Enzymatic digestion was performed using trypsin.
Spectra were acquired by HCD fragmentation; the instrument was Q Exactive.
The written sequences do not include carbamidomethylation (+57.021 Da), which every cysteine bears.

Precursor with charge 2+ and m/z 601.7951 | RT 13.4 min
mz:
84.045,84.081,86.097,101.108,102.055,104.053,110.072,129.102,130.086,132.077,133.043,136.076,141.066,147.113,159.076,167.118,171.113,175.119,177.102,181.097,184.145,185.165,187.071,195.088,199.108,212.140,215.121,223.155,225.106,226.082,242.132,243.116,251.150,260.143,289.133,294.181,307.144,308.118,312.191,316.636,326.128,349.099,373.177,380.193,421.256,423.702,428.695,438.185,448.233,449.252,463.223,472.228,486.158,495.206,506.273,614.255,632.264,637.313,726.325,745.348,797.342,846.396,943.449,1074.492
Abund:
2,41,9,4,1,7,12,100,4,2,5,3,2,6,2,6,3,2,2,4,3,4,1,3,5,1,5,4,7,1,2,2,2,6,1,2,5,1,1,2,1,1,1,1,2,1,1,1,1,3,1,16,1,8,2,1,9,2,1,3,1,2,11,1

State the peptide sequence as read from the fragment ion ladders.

At charge 2+, a precursor m/z of 601.7951 gives a neutral mass of 1201.576 Da.

y series | from C-terminus | start H2O + H+ (19.018):
y1 147.113: +128.095 = K
y2 307.144: +160.031 = C(+57.02)
y3 438.185: +131.041 = M
y4 495.206: +57.021 = G
y5 632.264: +137.058 = H
y6 745.348: +113.084 = L/I
y7 846.396: +101.048 = T
y8 943.449: +97.053 = P
y9 1074.492: +131.043 = M
MH+ - last y ion: 128.09 = K

Assigned peptide KMPTIHGMCK, theoretical mass 1201.577 Da. Telling L from I takes more than these masses.

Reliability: firm
Identified fragments:
ion	m/z
y1 +K	147.113
y2 +C	307.144
y3 +M	438.185
y4 +G	495.206
y5 +H	632.264
y5^2	316.636
y6 +I	745.348
y6^2	373.177
y7 +T	846.396
y7^2	423.702
y8 +P	943.449
y8^2	472.228
y9 +M	1074.492
b2 +KM	260.143
y1-H2O	129.102
y1-NH3	130.086
y2-H2O	289.133
y8-H2O^2	463.223
b2-H2O	242.132
b2-NH3	243.116
a1	101.108
int(PTI-H2O)	294.181
int(PTI)	312.191
int(HGM)	326.128
int(GMC)	349.099
int(PTIH)	449.252
int(HGMC)	486.158
int(PTIHG)	506.273
int(PTIHGM)	637.313
immonium K-NH3	84.081
immonium L/I	86.097
immonium M	104.053
immonium H	110.072
immonium C(cam)	133.043